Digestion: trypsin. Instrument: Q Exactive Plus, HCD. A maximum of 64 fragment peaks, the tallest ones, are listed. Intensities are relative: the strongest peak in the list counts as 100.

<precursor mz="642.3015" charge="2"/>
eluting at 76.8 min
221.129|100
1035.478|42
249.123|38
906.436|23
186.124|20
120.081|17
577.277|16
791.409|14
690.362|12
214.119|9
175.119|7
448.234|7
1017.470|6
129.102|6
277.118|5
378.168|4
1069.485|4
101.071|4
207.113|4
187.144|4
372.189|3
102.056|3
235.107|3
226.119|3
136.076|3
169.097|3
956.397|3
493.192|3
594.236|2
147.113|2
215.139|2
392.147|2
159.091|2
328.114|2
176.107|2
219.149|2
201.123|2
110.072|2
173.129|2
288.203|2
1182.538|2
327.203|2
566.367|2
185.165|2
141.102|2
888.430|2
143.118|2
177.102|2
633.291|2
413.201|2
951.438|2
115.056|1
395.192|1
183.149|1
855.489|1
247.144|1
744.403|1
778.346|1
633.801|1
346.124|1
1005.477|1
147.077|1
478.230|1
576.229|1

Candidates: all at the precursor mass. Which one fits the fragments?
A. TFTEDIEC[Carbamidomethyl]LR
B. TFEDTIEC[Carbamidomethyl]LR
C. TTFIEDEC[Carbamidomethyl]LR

B; TFEDTIEC[Carbamidomethyl]LR.

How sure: high
Peak assignments: 221.129 a2, 1035.478 y8, 249.123 b2, 906.436 y7, 120.081 imm(F), 577.277 y4, 791.409 y6, 690.362 y5, 175.119 y1, 448.234 y3, 1017.470 y8-H2O, 277.118 internal FE, 378.168 b3, 187.144 internal TI-CO, 102.056 imm(E), 493.192 b4, 594.236 b5, 215.139 internal TI, 392.147 internal FED, 328.114 internal EDT-H2O, 288.203 y2, 1182.538 y9, 888.430 y7-H2O, 633.291 parent-H2O^2, 346.124 internal EDT, 576.229 b5-H2O